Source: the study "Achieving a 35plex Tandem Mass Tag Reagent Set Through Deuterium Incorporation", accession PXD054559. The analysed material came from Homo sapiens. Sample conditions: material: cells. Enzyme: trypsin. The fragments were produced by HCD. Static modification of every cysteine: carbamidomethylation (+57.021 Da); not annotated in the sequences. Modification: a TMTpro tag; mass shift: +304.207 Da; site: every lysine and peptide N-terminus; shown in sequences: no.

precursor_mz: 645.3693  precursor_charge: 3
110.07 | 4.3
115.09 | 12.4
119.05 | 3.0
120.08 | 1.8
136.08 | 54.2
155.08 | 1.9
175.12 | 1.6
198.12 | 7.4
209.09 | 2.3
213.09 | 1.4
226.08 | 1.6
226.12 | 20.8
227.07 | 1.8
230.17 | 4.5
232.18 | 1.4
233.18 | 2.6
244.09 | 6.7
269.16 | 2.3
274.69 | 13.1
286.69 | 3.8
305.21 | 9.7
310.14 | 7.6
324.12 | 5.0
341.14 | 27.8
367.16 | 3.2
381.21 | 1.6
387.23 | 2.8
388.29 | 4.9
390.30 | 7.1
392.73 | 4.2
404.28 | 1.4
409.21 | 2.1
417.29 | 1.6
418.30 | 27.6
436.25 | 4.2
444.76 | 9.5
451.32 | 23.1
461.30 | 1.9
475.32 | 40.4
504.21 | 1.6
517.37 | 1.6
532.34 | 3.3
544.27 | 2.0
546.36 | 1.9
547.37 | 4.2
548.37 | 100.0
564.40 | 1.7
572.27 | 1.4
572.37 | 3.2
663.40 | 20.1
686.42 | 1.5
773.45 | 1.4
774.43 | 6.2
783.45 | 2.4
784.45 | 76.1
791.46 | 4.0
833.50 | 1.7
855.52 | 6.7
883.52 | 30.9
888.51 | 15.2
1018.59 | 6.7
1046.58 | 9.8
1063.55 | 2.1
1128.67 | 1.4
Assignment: LGPPDVYPQDPK (firm)
Modified residues: only the fixed ones
Theoretical neutral mass: 1933.0806 Da
Mass error: +2.8 ppm
Intensity explained: 86%
Backbone bonds with an ion: 10 of 11
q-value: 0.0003
Interpreted peaks: 136.08 -> imm Y | 155.08 -> int GP | 198.12 -> int PQ-CO | 213.09 -> int PD | 226.12 -> int PQ | 244.09 -> int QD | 274.69 -> y2++ | 305.21 -> tag ion | 310.14 -> int PPD | 341.14 -> int PQD | 367.16 -> int GPPD | 387.23 -> y4-H2O++ | 390.30 -> a1 | 409.21 -> int PPDV | 418.30 -> b1 | 436.25 -> y5-NH3++ | 444.76 -> y5++ | 451.32 -> y1 | 475.32 -> b2 | 504.21 -> int YPQD | 548.37 -> y2 | 572.27 -> int PPDVY | 572.37 -> b3 | 663.40 -> y3 | 773.45 -> y4-H2O | 774.43 -> y4-NH3 | 784.45 -> b5 | 791.46 -> y4 | 855.52 -> a6 | 883.52 -> b6 | 888.51 -> y5 | 1018.59 -> a7 | 1046.58 -> b7